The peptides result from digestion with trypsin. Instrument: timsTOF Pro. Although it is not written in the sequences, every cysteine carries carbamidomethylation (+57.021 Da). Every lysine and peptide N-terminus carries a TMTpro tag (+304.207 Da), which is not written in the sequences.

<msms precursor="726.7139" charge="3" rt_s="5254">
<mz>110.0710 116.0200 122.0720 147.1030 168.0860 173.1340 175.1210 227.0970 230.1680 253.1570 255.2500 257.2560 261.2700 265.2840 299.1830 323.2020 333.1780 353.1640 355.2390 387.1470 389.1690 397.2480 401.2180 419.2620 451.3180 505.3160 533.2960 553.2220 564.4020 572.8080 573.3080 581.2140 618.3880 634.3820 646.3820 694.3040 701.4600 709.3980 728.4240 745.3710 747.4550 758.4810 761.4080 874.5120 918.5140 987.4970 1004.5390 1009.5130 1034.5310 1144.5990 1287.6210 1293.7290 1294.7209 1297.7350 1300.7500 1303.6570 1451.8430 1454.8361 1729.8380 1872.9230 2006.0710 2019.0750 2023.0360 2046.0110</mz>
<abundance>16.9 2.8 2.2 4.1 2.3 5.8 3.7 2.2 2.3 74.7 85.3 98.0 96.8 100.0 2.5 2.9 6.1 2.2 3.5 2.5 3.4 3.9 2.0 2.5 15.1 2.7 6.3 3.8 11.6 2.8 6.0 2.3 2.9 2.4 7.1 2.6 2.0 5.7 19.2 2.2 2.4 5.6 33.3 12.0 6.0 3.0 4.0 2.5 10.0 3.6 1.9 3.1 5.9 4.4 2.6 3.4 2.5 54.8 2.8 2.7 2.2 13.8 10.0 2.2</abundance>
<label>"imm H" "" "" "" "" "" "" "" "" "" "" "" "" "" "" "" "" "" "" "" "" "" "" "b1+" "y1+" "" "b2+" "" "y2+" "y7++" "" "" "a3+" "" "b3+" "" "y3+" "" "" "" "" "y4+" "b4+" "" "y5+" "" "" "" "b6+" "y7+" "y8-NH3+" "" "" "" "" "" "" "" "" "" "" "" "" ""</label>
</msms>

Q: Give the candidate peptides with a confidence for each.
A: NNIDICPECGHLK, 0.99